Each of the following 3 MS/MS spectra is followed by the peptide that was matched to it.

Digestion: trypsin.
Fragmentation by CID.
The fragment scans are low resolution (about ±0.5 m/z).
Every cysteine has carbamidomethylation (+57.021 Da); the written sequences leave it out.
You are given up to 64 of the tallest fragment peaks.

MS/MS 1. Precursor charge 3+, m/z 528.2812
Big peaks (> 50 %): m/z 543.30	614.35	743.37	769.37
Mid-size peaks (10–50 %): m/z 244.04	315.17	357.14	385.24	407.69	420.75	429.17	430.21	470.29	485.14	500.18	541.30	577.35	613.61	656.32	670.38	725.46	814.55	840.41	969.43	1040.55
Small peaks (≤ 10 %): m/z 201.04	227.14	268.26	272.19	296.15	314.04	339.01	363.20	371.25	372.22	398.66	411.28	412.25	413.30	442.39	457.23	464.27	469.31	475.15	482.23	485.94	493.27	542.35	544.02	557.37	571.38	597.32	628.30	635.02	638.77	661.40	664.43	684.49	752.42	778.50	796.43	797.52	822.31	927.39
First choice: DQLIADIAEAIDAPK
How sure: 99%
Molecular formula: C69H115N17O25
Fragment matches: 244.04 = b(2); 272.19 = y(5)²⁺; 315.17 = y(3); 357.14 = b(3); 372.22 = y(7)²⁺; 385.24 = b(7)²⁺; 407.69 = y(8)²⁺; 420.75 = b(8)²⁺; 430.21 = y(4); 464.27 = y(9)²⁺; 470.29 = b(4); 485.14 = b(9)²⁺; 541.30 = b(5); 542.35 = b(5) M+1; 543.30 = y(5); 557.37 = y(11)²⁺; 577.35 = b(11)²⁺; 597.32 = y(6)-NH3; 613.61 = y(12)²⁺; 614.35 = y(6); 628.30 = a(6); 656.32 = b(6); 670.38 = y(13)²⁺ or b(13)²⁺; 725.46 = y(14)-H2O²⁺; 743.37 = y(7); 769.37 = b(7); 796.43 = y(8)-H2O; 814.55 = y(8); 840.41 = b(8); 969.43 = b(9); 1040.55 = b(10)

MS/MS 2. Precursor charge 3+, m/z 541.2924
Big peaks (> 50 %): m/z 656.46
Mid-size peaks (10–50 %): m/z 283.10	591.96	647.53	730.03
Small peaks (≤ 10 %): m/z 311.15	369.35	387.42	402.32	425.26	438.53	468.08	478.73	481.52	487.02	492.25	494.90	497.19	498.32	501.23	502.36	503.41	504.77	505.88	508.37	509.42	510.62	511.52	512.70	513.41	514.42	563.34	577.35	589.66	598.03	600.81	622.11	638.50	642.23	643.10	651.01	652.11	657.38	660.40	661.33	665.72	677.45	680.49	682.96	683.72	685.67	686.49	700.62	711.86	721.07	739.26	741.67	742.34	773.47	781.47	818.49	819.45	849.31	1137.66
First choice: YFEGRPVIEEVKR
How sure: 99%
Molecular formula: C74H116N20O21
Fragment matches: 283.10 = a(2); 311.15 = b(2); 487.02 = y(12)³⁺; 513.41 = y(4)-H2O; 591.96 = y(10)²⁺; 647.53 = y(11)-H2O²⁺; 656.46 = y(11)²⁺; 730.03 = y(12)²⁺

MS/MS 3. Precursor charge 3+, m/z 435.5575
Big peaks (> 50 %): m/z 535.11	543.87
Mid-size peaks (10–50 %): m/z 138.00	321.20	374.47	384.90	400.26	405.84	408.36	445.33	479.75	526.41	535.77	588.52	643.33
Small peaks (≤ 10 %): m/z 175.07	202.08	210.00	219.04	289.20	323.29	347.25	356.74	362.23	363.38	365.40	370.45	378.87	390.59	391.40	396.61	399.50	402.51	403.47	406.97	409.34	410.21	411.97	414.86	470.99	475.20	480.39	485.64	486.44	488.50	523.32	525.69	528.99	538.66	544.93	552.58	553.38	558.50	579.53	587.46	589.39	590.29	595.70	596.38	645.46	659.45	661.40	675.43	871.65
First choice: AM[+15.9949]QSPESIAAKR
How sure: 95%
Molecular formula: C53H93N17O19S
Fragment matches: 175.07 = y(1); 219.04 = b(2); 323.29 = y(6)²⁺; 347.25 = b(3); 374.47 = b(7)²⁺ or y(3); 411.97 = y(11)³⁺; 445.33 = y(4); 479.75 = y(9)²⁺; 535.11 = y(10)-H2O²⁺; 543.87 = y(10)²⁺; 558.50 = y(5); 645.46 = y(6); 871.65 = y(8)